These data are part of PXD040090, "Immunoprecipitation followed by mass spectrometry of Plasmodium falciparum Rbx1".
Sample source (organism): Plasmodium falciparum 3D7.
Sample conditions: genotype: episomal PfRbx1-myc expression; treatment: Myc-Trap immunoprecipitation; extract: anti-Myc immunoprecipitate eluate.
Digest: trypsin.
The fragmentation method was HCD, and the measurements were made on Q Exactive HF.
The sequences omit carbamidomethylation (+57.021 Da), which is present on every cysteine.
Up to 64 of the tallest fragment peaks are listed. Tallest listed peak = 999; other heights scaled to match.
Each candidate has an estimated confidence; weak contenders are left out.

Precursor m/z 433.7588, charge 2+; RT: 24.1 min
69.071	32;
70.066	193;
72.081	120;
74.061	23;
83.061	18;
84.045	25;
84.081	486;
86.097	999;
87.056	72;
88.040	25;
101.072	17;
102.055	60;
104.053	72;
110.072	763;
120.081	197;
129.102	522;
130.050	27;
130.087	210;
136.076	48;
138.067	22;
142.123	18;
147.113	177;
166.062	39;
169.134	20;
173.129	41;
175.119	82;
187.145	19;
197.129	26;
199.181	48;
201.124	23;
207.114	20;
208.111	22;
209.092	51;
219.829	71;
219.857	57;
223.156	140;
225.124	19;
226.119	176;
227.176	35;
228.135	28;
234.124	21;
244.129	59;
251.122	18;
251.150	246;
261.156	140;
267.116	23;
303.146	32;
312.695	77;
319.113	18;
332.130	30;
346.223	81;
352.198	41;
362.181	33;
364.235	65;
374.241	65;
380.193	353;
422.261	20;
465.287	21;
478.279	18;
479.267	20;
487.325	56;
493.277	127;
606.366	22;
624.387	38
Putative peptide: [Acetyl]-SIHLLNK
ID confidence: confident
Other candidates: none in contention
PTMs: acetylation on the N-terminus
Chemical formula: C39H67N11O11
Calculated mass: 865.5022 Da
Precursor mass error: +1.0 ppm
Share of listed intensity explained: 74%
Bond coverage: 6 of 6
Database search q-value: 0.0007
Precursor neutral mass: 865.503 Da
Residues whose order the peaks leave open: none
Fragment annotation: 84.081 = imm K-NH3 | 86.097 = imm L/I | 87.056 = imm N | 102.055 = a_1 | 110.072 = imm H | 129.102 = y_1-H2O | 130.050 = b_1 | 130.087 = y_1-NH3 | 147.113 = y_1 | 199.181 = LL-CO internal | 223.156 = IH-CO internal | 225.124 = b_2-H2O | 227.176 = LL internal | 228.135 = LN internal | 244.129 = y_2-NH3 | 251.150 = IH internal | 261.156 = y_2 | 312.695 = y_5²⁺ | 352.198 = a_3 | 362.181 = b_3-H2O | 364.235 = IHL internal | 374.241 = y_3 | 380.193 = b_3 | 478.279 = HLLN internal | 487.325 = y_4 | 493.277 = b_4 | 606.366 = b_5 | 624.387 = y_5